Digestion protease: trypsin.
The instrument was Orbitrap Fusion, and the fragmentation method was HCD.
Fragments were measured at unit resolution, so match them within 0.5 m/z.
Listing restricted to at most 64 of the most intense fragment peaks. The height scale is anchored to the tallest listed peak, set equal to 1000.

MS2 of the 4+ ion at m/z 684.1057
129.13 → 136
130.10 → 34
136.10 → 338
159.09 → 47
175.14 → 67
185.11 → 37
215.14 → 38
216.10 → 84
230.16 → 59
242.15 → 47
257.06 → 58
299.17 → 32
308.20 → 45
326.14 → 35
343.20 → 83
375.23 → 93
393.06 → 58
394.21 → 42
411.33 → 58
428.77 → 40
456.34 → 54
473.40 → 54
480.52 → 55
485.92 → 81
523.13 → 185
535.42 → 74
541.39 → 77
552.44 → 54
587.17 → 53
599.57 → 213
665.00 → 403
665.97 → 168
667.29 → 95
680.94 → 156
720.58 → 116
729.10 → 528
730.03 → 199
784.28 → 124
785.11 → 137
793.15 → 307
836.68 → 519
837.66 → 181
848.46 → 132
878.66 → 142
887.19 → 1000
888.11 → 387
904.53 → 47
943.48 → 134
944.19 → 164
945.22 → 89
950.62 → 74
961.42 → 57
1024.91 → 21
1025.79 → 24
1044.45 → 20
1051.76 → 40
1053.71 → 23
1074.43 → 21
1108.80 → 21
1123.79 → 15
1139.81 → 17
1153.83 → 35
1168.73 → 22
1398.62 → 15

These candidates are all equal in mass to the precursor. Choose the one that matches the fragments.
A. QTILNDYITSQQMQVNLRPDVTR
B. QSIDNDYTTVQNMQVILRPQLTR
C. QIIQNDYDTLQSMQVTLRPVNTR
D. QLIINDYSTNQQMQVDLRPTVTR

Final answer: A, QTILNDYITSQQMQVNLRPDVTR. The b and y ion matches total 21 for A, 7 for B, 3 for C and 4 for D.

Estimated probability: 0.99
Identified fragments: 175.14 y1, 375.23 y3, 587.17 y5, 428.77 y7(2+), 485.92 y8(2+), 535.42 y9(2+), 599.57 y10(2+), 665.00 y11(2+), 729.10 y12(2+), 793.15 y13(2+), 836.68 y14(2+), 887.19 y15(2+), 1024.91 y17(2+), 230.16 b2, 343.20 b3, 456.34 b4, 848.46 b7, 961.42 b8, 326.14 b3-NH3, 667.29 b6-H2O, 784.28 y13-H2O(2+) or y13-NH3(2+), 943.48 y16(2+) or b8-H2O, 136.10 Y immonium